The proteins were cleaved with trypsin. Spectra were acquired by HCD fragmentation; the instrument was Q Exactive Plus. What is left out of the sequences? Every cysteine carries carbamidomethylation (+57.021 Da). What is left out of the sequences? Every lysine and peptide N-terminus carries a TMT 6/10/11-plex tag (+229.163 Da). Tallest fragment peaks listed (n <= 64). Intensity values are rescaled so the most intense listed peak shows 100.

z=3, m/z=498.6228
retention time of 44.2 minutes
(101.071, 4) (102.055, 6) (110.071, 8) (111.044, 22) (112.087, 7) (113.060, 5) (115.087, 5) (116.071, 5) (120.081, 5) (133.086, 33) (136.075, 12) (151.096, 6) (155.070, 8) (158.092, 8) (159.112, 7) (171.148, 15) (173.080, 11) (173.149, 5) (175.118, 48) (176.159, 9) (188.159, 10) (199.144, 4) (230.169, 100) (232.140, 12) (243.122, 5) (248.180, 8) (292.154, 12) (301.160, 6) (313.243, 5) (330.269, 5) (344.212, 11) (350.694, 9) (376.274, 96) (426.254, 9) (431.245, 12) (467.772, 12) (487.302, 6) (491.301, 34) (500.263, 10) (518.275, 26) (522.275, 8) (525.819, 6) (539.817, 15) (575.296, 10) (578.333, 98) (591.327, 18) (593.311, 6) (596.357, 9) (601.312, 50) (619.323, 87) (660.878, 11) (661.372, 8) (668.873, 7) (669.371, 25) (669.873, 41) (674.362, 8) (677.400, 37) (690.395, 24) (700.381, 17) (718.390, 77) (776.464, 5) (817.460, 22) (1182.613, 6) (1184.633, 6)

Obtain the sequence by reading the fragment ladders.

Precursor at m/z 498.6228 and 3+, hence neutral mass 1492.847 Da.

Start at 19.018 (water plus a proton) and follow the y series from the C-terminus:
y1 376.274: +357.256 = K(+229.16)
y2 491.301: +115.027 = D
y3 578.333: +87.032 = S
y4 677.400: +99.067 = V
y5 776.464: +99.064 = V
From the final y ion to the full peptide (MH+): 717.39 = a stretch that the mass alone does not identify

b ladder (N-terminus first), start = proton (1.007):
b1 344.212: +343.205 = N with the terminal +229.16
b2 431.245: +87.033 = S
b3 518.275: +87.030 = S
b4 619.323: +101.048 = T
b5 718.390: +99.067 = V
b6 817.460: +99.070 = V

The matched peptide is NSSTVVVSDK, calculated mass 1492.850 Da.

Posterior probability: 99%
Ion assignments: 376.27 [y1]; 491.30 [y2]; 578.33 [y3]; 677.40 [y4]; 776.46 [y5]; 344.21 [b1]; 431.25 [b2]; 518.28 [b3]; 619.32 [b4]; 718.39 [b5]; 817.46 [b6]; 500.26 [b3-18]; 601.31 [b4-18]; 700.38 [b5-18]; 591.33 [a4]; 690.40 [a5]; 171.15 [internal-VV-28]; 199.14 [internal-VV]; 230.17 [tag ion]